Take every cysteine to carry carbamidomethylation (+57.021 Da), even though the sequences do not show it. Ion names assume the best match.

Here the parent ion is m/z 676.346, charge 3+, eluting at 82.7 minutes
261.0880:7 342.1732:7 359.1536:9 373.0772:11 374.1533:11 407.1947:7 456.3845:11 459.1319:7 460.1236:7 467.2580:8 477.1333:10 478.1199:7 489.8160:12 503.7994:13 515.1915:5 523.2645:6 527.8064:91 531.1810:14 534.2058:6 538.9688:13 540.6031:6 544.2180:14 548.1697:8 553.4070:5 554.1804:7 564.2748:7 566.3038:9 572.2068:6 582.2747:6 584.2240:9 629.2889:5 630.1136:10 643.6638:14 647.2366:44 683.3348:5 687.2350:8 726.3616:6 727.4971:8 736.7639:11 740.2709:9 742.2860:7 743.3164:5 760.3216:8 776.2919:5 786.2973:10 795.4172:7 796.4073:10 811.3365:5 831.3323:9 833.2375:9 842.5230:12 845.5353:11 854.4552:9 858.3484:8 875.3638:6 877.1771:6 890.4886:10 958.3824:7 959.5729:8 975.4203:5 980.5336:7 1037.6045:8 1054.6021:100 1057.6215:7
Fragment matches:
727.4971: y6
842.5230: y7 +D
1054.6021: y9 +PD
527.8064: y9(2+)
566.3038: y15(3+)
647.2366: b6
760.3216: b7 +L
477.1333: internal-CDNS
Proposed peptides:
  AVCDNSLNVPDDILQLLK, probability 90%
Elemental formula: C87H147N23O30S; Theoretical neutral mass: 2026.0405 Da; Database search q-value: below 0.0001; Order not fixed by the main ion series: A1-C3, D4-S6, N8-V9, P10-D11, I13-K18

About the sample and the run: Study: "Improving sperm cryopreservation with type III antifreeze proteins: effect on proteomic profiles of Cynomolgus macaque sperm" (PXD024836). Washed sperm were sonicated in lysis buffer, and protein was quantified by BCA and digested with trypsin. Peptides were separated on a 25 cm C18 column with a nanoElute UHPLC and analysed label-free on a timsTOF Pro in PASEF mode. The sample: organism: Macaca fascicularis; material: sperm. The proteins had been digested by trypsin. Measurements were performed with timsTOF Pro as the instrument.